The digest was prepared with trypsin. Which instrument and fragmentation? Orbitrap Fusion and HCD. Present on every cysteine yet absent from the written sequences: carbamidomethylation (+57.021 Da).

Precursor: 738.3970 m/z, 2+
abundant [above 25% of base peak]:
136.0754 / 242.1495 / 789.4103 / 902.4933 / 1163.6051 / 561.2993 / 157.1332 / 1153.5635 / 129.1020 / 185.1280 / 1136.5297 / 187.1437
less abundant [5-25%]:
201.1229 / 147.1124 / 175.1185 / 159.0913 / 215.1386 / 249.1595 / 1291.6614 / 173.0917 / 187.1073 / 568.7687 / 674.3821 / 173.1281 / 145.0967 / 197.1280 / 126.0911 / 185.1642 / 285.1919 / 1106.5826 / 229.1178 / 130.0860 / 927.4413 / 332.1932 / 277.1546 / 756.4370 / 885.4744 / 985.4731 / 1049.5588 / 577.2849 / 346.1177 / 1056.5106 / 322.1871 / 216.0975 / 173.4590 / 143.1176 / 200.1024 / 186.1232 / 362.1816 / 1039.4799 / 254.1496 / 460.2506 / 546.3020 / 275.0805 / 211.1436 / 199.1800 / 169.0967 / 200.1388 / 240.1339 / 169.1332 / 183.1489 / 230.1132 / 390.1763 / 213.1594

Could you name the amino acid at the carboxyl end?
Residue: lysine (K).

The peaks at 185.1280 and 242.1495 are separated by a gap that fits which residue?
Gap of 57.0215 observed, consistent with residue mass 57.0215 for glycine (G).

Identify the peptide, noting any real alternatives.
#1 LAGAGGFIDITQNAK (confidence 99%)

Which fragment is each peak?
| m/z | ion |
|---|---|
| 147.1124 | y1 +K |
| 332.1932 | y3 +NA |
| 460.2506 | y4 +Q |
| 561.2993 | y5 +T |
| 674.3821 | y6 +I |
| 789.4103 | y7 +D |
| 902.4933 | y8 +I |
| 1049.5588 | y9 +F |
| 1106.5826 | y10 +G |
| 1163.6051 | y11 +G |
| 1291.6614 | y13 +GA |
| 185.1280 | b2 +LA |
| 242.1495 | b3 +G |
| 129.1020 | y1-H2O |
| 130.0860 | y1-NH3 |
| 200.1388 | y2-H2O |
| 201.1229 | y2-NH3 |
| 885.4744 | y8-NH3 |
| 157.1332 | a2 |
| 200.1024 | internal AGA |

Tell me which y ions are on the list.
y1, y3, y4, y5, y6, y7, y8, y9, y10, y11 and y13.

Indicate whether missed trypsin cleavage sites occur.
None.

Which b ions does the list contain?
b2 and b3.